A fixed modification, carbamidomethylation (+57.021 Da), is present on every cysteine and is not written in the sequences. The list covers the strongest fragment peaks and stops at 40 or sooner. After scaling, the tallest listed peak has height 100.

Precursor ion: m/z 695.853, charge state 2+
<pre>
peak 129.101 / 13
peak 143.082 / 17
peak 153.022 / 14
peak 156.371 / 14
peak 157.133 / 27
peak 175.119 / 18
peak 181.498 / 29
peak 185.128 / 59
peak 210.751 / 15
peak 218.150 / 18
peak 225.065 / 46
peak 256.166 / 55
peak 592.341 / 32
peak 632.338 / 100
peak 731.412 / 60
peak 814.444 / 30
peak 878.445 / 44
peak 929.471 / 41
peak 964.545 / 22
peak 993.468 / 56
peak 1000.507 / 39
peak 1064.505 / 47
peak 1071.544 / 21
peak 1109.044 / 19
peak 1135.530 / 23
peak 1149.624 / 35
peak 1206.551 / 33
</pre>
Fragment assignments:
y1 175.119
y6 632.338
y7 731.412
y8 878.445
y9 993.468
y10 1064.505
b2 185.128
b3 256.166
y8-64 814.444
y9-64 929.471
y10-64 1000.507
y11-64 1071.544
a2 157.133
internal AA 143.082
Candidate sequences:
1. LAAAADM(ox)VGADITR (prob. 0.99)
Matched intensity: 66%; Bond coverage: 8 of 13; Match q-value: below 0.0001; Stretches of unproven order: L1-A2, G9-T13

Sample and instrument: The sample derives from Toxoplasma gondii ME49. Conditions of this sample: strain: ME49; extract: in-gel tryptic digest. The enzyme used for digestion was trypsin. Instrument of acquisition: Orbitrap Eclipse.